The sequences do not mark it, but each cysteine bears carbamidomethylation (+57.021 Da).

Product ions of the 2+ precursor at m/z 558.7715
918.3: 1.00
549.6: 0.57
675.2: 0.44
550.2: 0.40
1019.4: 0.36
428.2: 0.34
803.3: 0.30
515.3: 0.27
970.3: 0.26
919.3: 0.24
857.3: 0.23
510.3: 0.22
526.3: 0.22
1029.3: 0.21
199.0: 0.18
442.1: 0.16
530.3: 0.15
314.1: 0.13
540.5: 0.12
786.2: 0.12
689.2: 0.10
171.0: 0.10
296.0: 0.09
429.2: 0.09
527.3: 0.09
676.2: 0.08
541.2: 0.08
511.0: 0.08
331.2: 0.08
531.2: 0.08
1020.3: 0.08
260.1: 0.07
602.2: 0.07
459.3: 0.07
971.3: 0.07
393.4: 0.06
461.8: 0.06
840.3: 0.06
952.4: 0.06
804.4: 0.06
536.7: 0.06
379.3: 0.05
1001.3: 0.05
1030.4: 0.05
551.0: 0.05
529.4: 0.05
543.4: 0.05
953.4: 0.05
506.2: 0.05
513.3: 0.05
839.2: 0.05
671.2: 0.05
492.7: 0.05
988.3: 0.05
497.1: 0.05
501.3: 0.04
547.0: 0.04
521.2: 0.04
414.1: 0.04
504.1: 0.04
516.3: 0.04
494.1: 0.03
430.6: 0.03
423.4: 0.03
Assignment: PTDQCSPALK
Conf.: firm
Modified residues: only the fixed ones; Molecular formula: C46H77N13O17S; Calculated monoisotopic mass: 1115.5281 Da; Error: +0.3 ppm; Share of listed intensity explained: 71%; Cleavages seen: 9 of 9; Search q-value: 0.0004; Observed mass: 1115.528 Da; Peptide ends: one end was not made by the enzyme; Residues whose order the peaks leave open: none
Ion assignments: {"171.0": "a2", "199.0": "b2", "260.1": "y2", "296.0": "b3-H2O", "314.1": "b3 or y3-NH3", "331.2": "y3", "414.1": "a4", "428.2": "y4", "429.2": "y4 isotope", "442.1": "b4", "510.3": "y9²⁺", "515.3": "y5", "516.3": "y5 isotope", "549.6": "p-H2O²⁺", "602.2": "b5", "671.2": "b6-H2O", "675.2": "y6", "676.2": "y6 isotope", "689.2": "b6", "786.2": "b7", "803.3": "y7", "804.4": "y7 isotope", "839.2": "b8-H2O", "840.3": "b8-NH3", "857.3": "b8", "918.3": "y8", "919.3": "y8 isotope", "952.4": "b9-H2O", "970.3": "b9", "971.3": "b9 isotope", "1001.3": "y9-H2O", "1019.4": "y9", "1020.3": "y9 isotope"}

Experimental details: Recorded for this sample: run type: standard; material: synthetic tryptic peptide pool. The mass spectrometer used was Orbitrap Fusion ETD, with CID as the fragmentation method. Expect fragment mass errors of up to 0.5 m/z. Source: synthetic peptides.